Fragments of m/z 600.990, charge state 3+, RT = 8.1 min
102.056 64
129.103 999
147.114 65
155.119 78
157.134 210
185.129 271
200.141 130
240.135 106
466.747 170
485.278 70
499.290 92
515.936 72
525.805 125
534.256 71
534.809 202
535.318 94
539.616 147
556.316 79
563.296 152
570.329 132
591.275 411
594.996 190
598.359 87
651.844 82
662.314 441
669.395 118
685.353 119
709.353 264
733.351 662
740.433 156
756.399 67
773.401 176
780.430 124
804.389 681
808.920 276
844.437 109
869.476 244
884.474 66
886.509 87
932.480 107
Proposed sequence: LAAKDVAAEKAAAGSGGGEK
ID confidence: 99%
Modifications: none
Chemical formula: C75H129N23O28
Calculated mass: 1799.9377 Da
Explained intensity: 86%
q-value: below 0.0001
Species: Acididesulfobacillus acetoxydans
Neutral mass: 1799.948 Da
Residues whose order the peaks leave open: S15-E19
Identified fragments: 102.056 [Imm-E], 129.103 [y(1)-H2O], 147.114 [y(1)], 157.134 [a(2)], 185.129 [b(2)], 200.141 [internal AK], 466.747 [y(11)^2+], 499.290 [b(5)], 515.936 [y(17)^3+], 525.805 [b(11)-H2O^2+], 534.256 [y(6)], 534.809 [b(11)^2+], 539.616 [y(18)^3+], 563.296 [y(19)^3+], 570.329 [b(12)^2+], 591.275 [y(7)], 598.359 [b(6)], 651.844 [y(15)^2+], 662.314 [y(8)], 669.395 [b(7)], 709.353 [y(16)^2+], 733.351 [y(9)], 740.433 [b(8)], 773.401 [y(17)^2+], 804.389 [y(10)], 808.920 [y(18)^2+], 844.437 [y(19)^2+], 869.476 [b(9)], 932.480 [y(11)]

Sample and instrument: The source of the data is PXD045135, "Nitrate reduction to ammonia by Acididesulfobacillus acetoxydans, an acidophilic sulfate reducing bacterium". Sample source (organism): Acididesulfobacillus acetoxydans. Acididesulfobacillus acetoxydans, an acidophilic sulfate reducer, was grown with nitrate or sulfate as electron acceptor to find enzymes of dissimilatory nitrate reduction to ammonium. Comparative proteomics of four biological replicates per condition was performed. Cells sonicated, proteins reduced, alkylated, captured by protein aggregation capture, trypsin digested, C8 cleanup; nanoLC EASY-nLC1000 C18 50 min gradient, Orbitrap Exploris 480 DDA, MaxQuant LFQ. Sample conditions: strain: DSM 29876; material: cells; medium: anoxic basal medium with glycerol and yeast extract; time: mid-exponential phase; treatment: nitrate as electron acceptor (20 mM nitrate). The digestion used trypsin. These are HCD spectra acquired on Orbitrap Exploris 480.